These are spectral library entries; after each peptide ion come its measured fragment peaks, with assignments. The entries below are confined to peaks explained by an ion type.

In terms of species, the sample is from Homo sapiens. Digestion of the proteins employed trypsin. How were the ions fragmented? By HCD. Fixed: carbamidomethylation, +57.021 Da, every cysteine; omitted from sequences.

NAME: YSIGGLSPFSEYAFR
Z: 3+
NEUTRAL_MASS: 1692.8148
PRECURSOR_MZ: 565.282
102.055 (17%) <E immonium>;
120.081 (100%) <F immonium>;
136.076 (87%) <Y immonium>;
143.118 (15%) <int IG-CO>;
171.112 (12%) <int IG>;
173.129 (21%) <int SI-CO>;
175.119 (27%) <y1>;
189.086 (15%) <int SE-CO>;
201.123 (23%) <int SI>;
217.082 (15%) <int SE>;
217.133 (27%) <int PF-CO>;
223.108 (18%) <a2>;
228.135 (14%) <int IGG>;
235.108 (11%) <int FS>;
245.128 (11%) <int PF>;
251.104 (11%) <b2>;
322.187 (12%) <y2>;
332.161 (9%) <int SPF>;
393.223 (28%) <y3>;
499.743 (9%) <y8-H2O(2+)>;
508.748 (19%) <y8(2+)>;
556.287 (73%) <y4>;
660.329 (19%) <b7-H2O>;
678.348 (10%) <b7>;
685.329 (31%) <y5>;
772.363 (98%) <y6>;
919.429 (33%) <y7>;
1016.484 (29%) <y8>
Confidence: 0.99

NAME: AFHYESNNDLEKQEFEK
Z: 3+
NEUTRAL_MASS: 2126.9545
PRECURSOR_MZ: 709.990
147.113 (61%) <y1>;
191.118 (37%) <a2>;
258.144 (58%) <y2-H2O>;
276.154 (24%) <y2>;
338.161 (43%) <b3-H2O>;
356.171 (100%) <b3>;
423.222 (31%) <y3>;
519.233 (22%) <b4>;
552.267 (22%) <y4>;
637.291 (38%) <y15(3+)>;
648.276 (23%) <b5>;
662.315 (29%) <y5-H2O>;
663.302 (25%) <y5-NH3>;
680.321 (29%) <y5>;
808.422 (41%) <y6>;
849.349 (14%) <b7>;
886.900 (20%) <y14(2+)>;
937.462 (41%) <y7>;
1050.545 (22%) <y8>;
1078.421 (28%) <b9>;
1165.569 (16%) <y9>
Confidence: 0.99